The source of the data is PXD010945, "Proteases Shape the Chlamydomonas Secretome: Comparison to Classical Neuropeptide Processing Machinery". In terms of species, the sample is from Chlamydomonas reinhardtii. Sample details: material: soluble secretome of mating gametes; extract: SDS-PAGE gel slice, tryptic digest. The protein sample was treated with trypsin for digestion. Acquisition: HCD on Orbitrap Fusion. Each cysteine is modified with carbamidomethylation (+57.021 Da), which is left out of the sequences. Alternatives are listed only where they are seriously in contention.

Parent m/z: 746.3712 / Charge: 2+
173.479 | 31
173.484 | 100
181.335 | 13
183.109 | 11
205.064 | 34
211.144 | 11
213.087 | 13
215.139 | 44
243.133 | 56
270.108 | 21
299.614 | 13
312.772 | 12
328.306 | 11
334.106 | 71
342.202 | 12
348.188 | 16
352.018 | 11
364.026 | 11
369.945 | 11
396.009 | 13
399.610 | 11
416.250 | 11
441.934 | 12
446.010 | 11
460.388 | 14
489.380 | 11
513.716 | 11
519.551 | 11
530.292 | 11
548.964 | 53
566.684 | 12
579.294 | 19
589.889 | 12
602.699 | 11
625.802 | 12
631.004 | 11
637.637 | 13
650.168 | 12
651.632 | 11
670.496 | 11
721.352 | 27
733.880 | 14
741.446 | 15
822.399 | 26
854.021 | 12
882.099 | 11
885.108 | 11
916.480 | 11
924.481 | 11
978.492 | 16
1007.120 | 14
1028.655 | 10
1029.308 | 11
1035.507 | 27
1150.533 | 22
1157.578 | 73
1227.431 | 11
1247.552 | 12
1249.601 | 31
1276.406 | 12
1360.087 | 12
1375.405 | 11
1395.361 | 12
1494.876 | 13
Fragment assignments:
m/z 721.352: y6
m/z 822.399: y7
m/z 978.492: y9
m/z 1035.507: y10
m/z 1150.533: y11
m/z 1249.601: y12
m/z 243.133: b2
m/z 342.202: b3
m/z 215.139: a2
Match: IEVDGGVTPENAYK, 90%
Calculated mass: 1490.7253 Da | Precursor mass error: +1.7 ppm | Bonds covered: 6 of 13 | Precursor neutral mass: 1490.728 Da